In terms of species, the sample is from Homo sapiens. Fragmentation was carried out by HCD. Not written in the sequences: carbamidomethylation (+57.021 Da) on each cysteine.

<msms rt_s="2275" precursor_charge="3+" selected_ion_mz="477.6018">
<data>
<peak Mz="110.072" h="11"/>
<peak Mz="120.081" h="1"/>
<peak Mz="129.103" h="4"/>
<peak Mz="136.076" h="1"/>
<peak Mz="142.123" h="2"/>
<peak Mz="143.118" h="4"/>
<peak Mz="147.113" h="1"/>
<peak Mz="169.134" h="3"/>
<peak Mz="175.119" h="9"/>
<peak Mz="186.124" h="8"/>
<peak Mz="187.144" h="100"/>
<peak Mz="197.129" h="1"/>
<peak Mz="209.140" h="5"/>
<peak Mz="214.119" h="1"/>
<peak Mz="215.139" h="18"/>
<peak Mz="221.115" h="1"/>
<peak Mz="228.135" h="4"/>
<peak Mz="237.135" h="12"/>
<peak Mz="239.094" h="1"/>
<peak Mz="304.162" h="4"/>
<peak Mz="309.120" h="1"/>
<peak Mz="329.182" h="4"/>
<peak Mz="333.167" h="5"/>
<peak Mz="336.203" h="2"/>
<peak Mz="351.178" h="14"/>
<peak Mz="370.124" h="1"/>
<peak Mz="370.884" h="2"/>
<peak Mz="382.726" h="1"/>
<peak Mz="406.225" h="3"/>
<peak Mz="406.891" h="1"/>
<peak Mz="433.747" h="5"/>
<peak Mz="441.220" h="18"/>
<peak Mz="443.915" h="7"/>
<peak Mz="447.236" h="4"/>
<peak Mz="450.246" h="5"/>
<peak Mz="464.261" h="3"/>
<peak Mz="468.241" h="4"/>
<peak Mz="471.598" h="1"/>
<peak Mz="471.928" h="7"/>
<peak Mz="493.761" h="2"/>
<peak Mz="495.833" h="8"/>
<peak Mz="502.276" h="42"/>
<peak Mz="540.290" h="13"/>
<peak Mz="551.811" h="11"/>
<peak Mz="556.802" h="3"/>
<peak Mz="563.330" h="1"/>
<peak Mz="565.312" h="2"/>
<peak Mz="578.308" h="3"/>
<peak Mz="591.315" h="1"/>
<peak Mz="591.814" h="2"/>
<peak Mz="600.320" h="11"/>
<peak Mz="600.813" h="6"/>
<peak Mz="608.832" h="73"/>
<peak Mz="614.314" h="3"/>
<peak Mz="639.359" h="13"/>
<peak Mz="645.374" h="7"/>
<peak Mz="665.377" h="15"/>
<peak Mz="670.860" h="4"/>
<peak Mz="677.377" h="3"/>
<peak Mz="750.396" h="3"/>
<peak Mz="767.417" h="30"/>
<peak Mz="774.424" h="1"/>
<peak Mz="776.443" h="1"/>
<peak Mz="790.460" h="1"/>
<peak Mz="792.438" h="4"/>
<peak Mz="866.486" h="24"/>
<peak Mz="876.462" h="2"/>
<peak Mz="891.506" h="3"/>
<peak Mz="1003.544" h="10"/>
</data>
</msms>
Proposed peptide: TLNVHVQVVHER 99%
Mods: none; Monoisotopic mass: 1429.7790 Da; Error: +3.2 ppm; Share of listed intensity explained: 86%; Backbone bonds with an ion: 11 of 11; Protein's organism: Homo sapiens; Residues the ladder does not order: none
Assigned peaks: immonium H (110.072); y(1)+ (175.119); int NV-CO (186.124); a(2)+ (187.144); b(2)-H2O+ (197.129); int VH-CO (209.140); int NV (214.119); b(2)+ (215.139); y(3)++ (221.115); int LN (228.135); int VH (237.135); y(2)+ (304.162); b(3)+ (329.182); int VHV (336.203); int NVH (351.178); y(10)+++ (406.225); y(7)++ (433.747); y(3)+ (441.220); y(11)+++ (443.915); int NVHV (450.246); int LNVH (464.261); p-H2O+++ (471.598); p-NH3+++ (471.928); y(8)-NH3++ (493.761); y(8)++ (502.276); y(4)+ (540.290); y(9)++ (551.811); b(5)+ (565.312); y(10)-NH3++ (600.320); y(10)++ (608.832); y(5)+ (639.359); y(11)++ (665.377); y(6)-NH3+ (750.396); y(6)+ (767.417); b(7)-H2O+ (774.424); b(7)+ (792.438); y(7)+ (866.486); b(8)+ (891.506); y(8)+ (1003.544)